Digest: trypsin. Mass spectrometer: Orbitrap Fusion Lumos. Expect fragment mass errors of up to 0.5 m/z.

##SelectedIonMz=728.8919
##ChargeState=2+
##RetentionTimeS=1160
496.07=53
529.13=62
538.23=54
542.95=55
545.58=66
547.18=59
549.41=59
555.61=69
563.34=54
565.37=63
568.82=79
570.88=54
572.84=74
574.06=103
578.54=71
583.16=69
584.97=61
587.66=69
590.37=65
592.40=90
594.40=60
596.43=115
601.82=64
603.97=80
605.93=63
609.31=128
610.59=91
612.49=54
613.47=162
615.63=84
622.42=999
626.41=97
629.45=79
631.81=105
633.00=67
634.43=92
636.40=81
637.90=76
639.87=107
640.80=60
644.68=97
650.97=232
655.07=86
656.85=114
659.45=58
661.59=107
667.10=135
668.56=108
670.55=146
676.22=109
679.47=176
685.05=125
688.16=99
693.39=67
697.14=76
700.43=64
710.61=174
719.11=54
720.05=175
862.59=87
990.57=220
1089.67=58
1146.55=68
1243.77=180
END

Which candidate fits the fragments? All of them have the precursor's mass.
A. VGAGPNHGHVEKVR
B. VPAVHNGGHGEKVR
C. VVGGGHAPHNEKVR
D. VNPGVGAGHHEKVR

D, sequence VNPGVGAGHHEKVR.

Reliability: confident, 99%
Peak assignments: 574.06 y11(2+), 592.40 b12(2+), 622.42 y12(2+), 634.43 b8-H2O, 668.56 y5, 679.47 y13(2+), 720.05 precursor-H2O(2+), 862.59 y7, 990.57 y9, 1089.67 y10, 1146.55 y11, 1243.77 y12